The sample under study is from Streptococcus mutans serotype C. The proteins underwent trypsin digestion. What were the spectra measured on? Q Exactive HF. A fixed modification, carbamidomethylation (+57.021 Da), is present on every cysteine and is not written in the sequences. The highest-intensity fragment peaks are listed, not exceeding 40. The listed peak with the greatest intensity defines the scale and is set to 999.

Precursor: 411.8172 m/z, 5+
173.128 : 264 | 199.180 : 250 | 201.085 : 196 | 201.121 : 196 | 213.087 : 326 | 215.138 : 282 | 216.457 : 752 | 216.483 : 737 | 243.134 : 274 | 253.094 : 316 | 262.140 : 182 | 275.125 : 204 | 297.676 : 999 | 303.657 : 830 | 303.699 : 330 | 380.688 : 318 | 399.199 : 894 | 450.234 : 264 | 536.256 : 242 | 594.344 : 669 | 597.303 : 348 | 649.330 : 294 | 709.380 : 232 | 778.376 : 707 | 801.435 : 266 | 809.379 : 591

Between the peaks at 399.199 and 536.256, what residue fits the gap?
Gap of 137.057 observed, consistent with residue mass 137.059 for histidine (H).

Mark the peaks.
262.140 -> y2 | 399.199 -> y3 | 536.256 -> y4 | 778.376 -> y6 | 450.234 -> b4 | 597.303 -> b5 | 809.379 -> b7 | 380.688 -> y6-H2O 2+

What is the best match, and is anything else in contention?
ASKYFPDLEIIELHHDK
Posterior probability: 0.99

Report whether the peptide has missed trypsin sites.
Number missed: 1, directly after K3.

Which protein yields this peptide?
4-hydroxy-tetrahydrodipicolinate reductase (dapB, Q8DUL9), residues 132 to 148.

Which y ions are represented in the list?
y2, y3, y4 and y6.